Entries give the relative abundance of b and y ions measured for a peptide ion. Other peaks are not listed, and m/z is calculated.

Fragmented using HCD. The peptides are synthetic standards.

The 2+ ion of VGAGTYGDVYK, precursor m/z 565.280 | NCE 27
147.113	10	y1
157.097	71	b2
228.134	30	b3
285.156	11	b4
310.176	16	y2
372.682	2	y6²⁺
386.203	7	b5
409.245	11	y3
423.206	7	y7²⁺
451.716	4	y8²⁺
487.235	9	y9²⁺
515.746	8	y10²⁺
524.271	4	y4
549.267	3	b6
581.293	40	y5
721.315	5	b8
744.356	65	y6
820.384	2	b9
845.404	32	y7
902.425	83	y8
973.463	51	y9
983.447	1	b10
1030.484	100	y10

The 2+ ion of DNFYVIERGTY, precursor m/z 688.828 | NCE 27
182.081	15	y1
230.077	100	b2
340.150	2	y3
377.146	75	b3
496.251	14	y4
540.209	24	b4
574.293	3	y9²⁺
625.294	34	y5
639.277	12	b5
738.378	94	y6
752.361	2	b6
837.446	96	y7
1000.510	64	y8
1037.505	6	b8
1094.526	4	b9
1147.578	14	y9
1195.574	5	b10

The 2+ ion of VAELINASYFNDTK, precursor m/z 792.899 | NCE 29
147.113	2	y1
171.113	47	b2
248.160	13	y2
300.155	84	b3
363.187	4	y3
413.239	53	b4
477.230	16	y4
526.324	8	b5
624.299	21	y5
711.404	3	b7
787.362	19	y6
874.394	45	y7
945.431	35	y8
1059.474	100	y9
1172.558	49	y10
1285.642	13	y11
1414.685	4	y12

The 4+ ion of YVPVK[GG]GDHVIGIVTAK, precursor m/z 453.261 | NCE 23
147.113	1	y1
209.637	1	y4²⁺
263.139	12	b2
319.198	4	y3
418.266	4	y4
451.261	2	y12³⁺
516.635	100	y14³⁺
549.658	1	y15³⁺
555.319	4	y11²⁺
588.372	5	y6
640.343	2	b11²⁺
676.388	3	y12²⁺
701.456	6	y7

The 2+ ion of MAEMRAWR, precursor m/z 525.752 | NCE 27
175.119	43	y1
203.085	20	b2
332.127	8	b3
360.192	100	y5²⁺
361.198	5	y2
424.713	8	y6²⁺
432.235	8	y3
460.232	6	y7²⁺
588.336	3	y4
619.269	7	b5
690.306	6	b6
719.377	4	y5
876.385	27	b7

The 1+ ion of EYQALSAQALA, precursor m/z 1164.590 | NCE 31
293.113	18	b2
421.172	75	b3
492.209	100	b4
605.293	58	b5
692.325	22	b6
763.362	20	b7
962.458	40	b9

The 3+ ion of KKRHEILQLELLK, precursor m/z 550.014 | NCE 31
129.102	16	b2²⁺
147.113	15	y1
260.197	6	y2
275.682	2	b4²⁺
340.204	8	b5²⁺
373.281	5	y3
396.746	14	b6²⁺
413.298	1	b3
428.779	1	y7²⁺
453.288	14	b7²⁺
502.324	4	y4
517.317	11	b8²⁺
549.842	5	y9²⁺
550.357	100	b4
573.859	13	b9²⁺
615.408	8	y5
618.372	2	y10²⁺
638.380	33	b10²⁺
679.400	3	b5
694.922	31	b11²⁺
696.422	4	y11²⁺
743.466	12	y6
751.464	13	b12²⁺
760.470	13	y12²⁺
792.484	2	b6
856.550	10	y7
905.568	2	b7
969.634	2	y8
1098.677	2	y9